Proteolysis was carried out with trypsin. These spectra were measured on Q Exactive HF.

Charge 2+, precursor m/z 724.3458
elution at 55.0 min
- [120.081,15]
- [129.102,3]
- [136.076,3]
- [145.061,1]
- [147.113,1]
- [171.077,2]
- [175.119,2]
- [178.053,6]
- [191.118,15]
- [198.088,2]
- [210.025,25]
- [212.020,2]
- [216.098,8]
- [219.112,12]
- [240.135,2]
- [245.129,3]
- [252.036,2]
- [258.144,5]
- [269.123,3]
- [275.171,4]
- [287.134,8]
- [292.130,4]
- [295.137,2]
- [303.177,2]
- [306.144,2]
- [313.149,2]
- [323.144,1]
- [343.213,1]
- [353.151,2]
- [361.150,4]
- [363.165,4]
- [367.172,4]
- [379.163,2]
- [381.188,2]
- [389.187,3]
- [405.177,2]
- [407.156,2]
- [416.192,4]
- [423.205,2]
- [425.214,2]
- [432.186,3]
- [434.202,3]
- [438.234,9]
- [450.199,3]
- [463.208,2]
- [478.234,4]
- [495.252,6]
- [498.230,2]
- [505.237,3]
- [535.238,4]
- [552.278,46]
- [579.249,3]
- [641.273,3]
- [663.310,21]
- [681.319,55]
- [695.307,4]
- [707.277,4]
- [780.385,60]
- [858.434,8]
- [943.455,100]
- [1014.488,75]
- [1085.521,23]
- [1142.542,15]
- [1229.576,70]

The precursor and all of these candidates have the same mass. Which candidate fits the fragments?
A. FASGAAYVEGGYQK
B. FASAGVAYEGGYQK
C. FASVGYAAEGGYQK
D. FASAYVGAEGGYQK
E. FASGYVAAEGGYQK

Choose A, FASGAAYVEGGYQK. Matched b and y fragment ions: 17 for A, 12 for B, 10 for C, 10 for D and 12 for E.

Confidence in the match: 99%
Interpreted peaks: 120.081: imm F, 129.102: y1-H2O, 136.076: imm Y, 145.061: int. SG, 147.113: y1, 191.118: a2, 198.088: int. ASG-H2O, 216.098: int. ASG, 219.112: b2, 258.144: y2-NH3, 275.171: y2, 287.134: int. ASGA, 292.130: int. YQ, 306.144: b3, 363.165: b4, 407.156: int. EGGY, 416.192: b5-H2O, 434.202: b5, 438.234: y3, 478.234: y4-NH3, 495.252: y4, 505.237: b6, 552.278: y5, 663.310: y6-H2O, 681.319: y6, 780.385: y7, 943.455: y8, 1014.488: y9, 1085.521: y10, 1142.542: y11, 1229.576: y12